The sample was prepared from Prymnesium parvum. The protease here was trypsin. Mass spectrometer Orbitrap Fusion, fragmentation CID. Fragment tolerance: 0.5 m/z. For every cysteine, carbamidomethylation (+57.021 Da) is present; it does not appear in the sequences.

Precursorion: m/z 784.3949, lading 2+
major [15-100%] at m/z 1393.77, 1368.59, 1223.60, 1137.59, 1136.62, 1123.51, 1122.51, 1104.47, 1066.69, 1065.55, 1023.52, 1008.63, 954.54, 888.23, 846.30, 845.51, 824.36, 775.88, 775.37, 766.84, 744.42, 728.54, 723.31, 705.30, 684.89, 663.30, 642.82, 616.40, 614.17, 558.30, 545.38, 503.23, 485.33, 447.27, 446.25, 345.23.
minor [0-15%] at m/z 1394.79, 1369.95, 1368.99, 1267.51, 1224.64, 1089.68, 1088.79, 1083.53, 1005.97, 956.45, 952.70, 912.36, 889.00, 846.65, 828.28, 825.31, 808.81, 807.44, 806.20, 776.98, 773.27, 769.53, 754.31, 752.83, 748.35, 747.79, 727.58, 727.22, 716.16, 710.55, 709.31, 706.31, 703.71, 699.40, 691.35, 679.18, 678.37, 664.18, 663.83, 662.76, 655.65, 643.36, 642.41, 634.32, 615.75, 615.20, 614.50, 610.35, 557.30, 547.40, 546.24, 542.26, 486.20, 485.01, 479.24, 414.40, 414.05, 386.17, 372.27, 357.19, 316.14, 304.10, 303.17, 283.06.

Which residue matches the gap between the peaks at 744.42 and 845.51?
Between the peaks lies a gap of 101.09, matching threonine (T), for which the residue mass is 101.05.

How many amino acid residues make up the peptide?
Residues: 15.

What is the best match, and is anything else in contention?
AQTMAGYTQAVTGLR
Estimated probability: 0.99

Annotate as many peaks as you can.
1065.55 = y10, 446.25 = y4, 775.88 = prec-H2O++, 845.51 = y8, 1122.51 = b11, 1136.62 = y11, 1008.63 = y9, 545.38 = y5, 1066.69 = y10 isotope, 744.42 = y7, 723.31 = b7, 616.40 = y6, 345.23 = y3, 1393.77 = b14, 503.23 = b5, 447.27 = y4 isotope, 705.30 = b7-H2O, 1104.47 = b11-H2O, 1368.59 = y13, 1223.60 = b12, 1137.59 = y11 isotope, 684.89 = y13++, 1123.51 = b11 isotope, 824.36 = b8, 1023.52 = b10, 634.32 = y12++, 542.26 = b6-H2O, 1267.51 = y12, 1224.64 = b12 isotope, 283.06 = b3-H2O, 1394.79 = b14 isotope, 546.24 = y5 isotope, 825.31 = b8 isotope